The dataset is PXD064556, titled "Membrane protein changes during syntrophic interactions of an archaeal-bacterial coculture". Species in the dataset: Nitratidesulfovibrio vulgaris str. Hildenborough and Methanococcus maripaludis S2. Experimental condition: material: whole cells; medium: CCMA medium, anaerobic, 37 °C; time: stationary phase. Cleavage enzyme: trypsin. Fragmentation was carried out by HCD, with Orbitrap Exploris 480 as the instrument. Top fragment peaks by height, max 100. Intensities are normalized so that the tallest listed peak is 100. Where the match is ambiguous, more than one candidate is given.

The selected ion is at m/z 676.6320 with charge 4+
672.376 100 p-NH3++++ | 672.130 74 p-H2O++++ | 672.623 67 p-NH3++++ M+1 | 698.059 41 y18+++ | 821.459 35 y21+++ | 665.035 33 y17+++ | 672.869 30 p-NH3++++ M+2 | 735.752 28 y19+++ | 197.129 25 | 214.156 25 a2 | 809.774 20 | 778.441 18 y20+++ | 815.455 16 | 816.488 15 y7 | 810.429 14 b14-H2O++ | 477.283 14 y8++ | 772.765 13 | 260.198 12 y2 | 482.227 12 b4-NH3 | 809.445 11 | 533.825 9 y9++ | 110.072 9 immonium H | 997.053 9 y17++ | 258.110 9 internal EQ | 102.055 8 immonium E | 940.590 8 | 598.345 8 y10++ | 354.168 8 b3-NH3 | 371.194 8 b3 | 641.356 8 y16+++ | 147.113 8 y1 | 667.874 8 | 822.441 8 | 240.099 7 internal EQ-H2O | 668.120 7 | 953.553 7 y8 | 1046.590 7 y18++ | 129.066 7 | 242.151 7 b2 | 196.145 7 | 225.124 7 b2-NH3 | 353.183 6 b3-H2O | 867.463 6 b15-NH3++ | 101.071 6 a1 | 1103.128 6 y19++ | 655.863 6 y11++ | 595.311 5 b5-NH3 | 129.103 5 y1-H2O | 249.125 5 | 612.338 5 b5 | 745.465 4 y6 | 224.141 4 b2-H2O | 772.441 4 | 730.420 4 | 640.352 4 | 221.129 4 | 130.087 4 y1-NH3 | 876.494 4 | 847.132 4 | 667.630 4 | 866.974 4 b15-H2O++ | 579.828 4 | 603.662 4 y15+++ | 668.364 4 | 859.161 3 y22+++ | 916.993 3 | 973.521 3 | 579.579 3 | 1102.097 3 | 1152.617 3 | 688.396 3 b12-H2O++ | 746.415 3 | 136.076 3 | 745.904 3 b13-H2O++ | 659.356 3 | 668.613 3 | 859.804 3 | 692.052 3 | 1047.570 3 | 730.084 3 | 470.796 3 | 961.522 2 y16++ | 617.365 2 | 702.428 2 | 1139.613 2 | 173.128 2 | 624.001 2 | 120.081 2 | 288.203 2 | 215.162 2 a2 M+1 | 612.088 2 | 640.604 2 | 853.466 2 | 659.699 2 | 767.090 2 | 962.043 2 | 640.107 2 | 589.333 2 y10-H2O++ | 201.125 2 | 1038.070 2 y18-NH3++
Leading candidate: QIEQLVALQRVDDEIHAIRSELK - 99%
Mods: none; Elemental formula: C117H199N35O38; Error: +10.1 ppm; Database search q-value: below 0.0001; Taxon: Nitratidesulfovibrio vulgaris; Residues whose order the peaks leave open: Q9-D12, I18-E21